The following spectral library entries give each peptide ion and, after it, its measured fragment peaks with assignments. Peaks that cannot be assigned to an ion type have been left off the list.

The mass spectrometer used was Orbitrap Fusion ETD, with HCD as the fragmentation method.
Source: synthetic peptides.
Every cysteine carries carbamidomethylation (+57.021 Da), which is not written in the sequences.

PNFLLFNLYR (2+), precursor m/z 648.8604
120.0811 11 Imm-F
136.0754 3 Imm-Y
175.1190 13 y1
184.1078 14 a2
195.0768 3 b2-NH3
212.1029 82 b2
233.1652 3 FL-CO internal
234.1230 3 NF-CO internal
261.1599 3 FL internal
262.1194 6 NF internal
331.1763 3 a3
338.1832 9 y2
359.1713 67 b3
375.2025 3 NFL internal
444.2602 12 a4
451.2669 3 y3
455.2293 8 b4-NH3
472.2531 20 b4
557.3455 3 a5
565.3054 20 y4
568.3107 2 b5-NH3
585.3418 7 b5
639.8566 3 prec-H2O++
640.3447 7 prec-NH3++
712.3775 83 y5
825.4620 100 y6
938.5460 63 y7
1085.6130 67 y8
1199.6549 40 y9
Reliability: near certain